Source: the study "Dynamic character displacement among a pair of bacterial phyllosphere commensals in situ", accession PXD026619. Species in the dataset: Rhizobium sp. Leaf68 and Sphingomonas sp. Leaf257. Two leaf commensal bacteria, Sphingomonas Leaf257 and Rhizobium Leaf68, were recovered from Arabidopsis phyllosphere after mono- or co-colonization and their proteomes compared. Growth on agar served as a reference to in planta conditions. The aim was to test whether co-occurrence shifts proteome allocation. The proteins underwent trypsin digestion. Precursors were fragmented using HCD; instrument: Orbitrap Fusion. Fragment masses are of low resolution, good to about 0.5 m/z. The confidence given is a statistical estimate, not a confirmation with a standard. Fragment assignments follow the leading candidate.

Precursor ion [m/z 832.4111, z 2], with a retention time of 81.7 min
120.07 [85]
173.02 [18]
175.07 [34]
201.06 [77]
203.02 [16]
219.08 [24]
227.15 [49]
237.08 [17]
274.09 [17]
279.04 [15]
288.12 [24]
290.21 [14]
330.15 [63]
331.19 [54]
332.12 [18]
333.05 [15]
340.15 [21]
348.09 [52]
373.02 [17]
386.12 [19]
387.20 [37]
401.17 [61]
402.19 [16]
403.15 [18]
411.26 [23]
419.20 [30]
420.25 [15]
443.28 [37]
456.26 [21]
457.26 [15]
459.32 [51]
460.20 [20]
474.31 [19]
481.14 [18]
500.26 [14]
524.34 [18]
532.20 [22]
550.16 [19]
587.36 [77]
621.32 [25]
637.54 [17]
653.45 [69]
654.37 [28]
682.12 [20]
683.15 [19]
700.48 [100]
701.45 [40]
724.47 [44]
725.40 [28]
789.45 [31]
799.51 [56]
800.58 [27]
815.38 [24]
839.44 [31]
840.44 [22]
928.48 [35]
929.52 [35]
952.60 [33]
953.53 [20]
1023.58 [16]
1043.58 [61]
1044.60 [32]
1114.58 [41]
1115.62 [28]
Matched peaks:
  175.07 y1
  274.09 y2
  459.32 y4
  587.36 y5
  700.48 y6
  799.51 y7
  928.48 y8
  1043.58 y9
  1114.58 y10
  201.06 b2
  348.09 b3
  419.20 b4
  550.16 b5
  621.32 b6
  330.15 b3-H2O
  401.17 b4-H2O
  532.20 b5-H2O
  173.02 a2
  120.07 Imm-F
  402.19 b4-H2O iso1
  460.20 y4 iso1
  701.45 y6 iso1
  800.58 y7 iso1
  1044.60 y9 iso1
  1115.62 y10 iso1
Leading candidate: EAFAMADEVLQQGVR (99%)
Mods: none
Chemical formula: C71H114N20O24S
Theoretical neutral mass: 1662.8036 Da
Error: +2.5 ppm
Matched intensity: 53%
Cleavages seen: 12 of 14